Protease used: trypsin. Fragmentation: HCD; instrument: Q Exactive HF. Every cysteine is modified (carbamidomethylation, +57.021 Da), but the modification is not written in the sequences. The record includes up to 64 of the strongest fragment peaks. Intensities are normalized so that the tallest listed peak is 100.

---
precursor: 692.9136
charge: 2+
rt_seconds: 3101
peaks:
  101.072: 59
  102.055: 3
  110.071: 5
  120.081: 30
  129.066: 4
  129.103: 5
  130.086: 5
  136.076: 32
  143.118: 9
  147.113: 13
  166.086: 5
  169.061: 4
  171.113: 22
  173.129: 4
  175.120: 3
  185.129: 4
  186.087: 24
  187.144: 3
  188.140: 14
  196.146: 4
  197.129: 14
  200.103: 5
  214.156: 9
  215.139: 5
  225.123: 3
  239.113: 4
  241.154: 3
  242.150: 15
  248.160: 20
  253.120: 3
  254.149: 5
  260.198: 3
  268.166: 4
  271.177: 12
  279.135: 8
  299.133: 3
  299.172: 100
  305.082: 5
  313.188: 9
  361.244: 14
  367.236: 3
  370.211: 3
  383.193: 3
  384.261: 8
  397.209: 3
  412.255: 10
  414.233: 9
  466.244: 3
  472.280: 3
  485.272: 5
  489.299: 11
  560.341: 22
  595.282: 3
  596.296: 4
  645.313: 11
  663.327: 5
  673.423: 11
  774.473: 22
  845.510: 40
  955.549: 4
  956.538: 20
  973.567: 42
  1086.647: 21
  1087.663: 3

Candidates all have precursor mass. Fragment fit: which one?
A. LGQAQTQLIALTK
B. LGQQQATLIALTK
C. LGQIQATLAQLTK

Which one? C, LGQIQATLAQLTK. Count of matched b and y ions: 7 for A, 6 for B and 13 for C.

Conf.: 99%
Peak annotations: immonium Q = 101.072; y1-18 = 129.103; y1-17 = 130.086; a2 = 143.118; y1 = 147.113; b2 = 171.113; internal LA = 185.129; internal GQ = 186.087; internal TL-28 = 187.144; internal TL-18 = 197.129; internal QA = 200.103; internal QI-28 = 214.156; internal TL = 215.139; internal QI = 242.150; y2 = 248.160; a3 = 271.177; b3 = 299.172; internal IQA = 313.188; y3 = 361.244; internal QIQ = 370.211; a4 = 384.261; b4 = 412.255; internal IQAT = 414.233; y4-17 = 472.280; y4 = 489.299; y5 = 560.341; y6 = 673.423; y7 = 774.473; y8 = 845.510; y9-18 = 955.549; y9-17 = 956.538; y9 = 973.567; y10 = 1086.647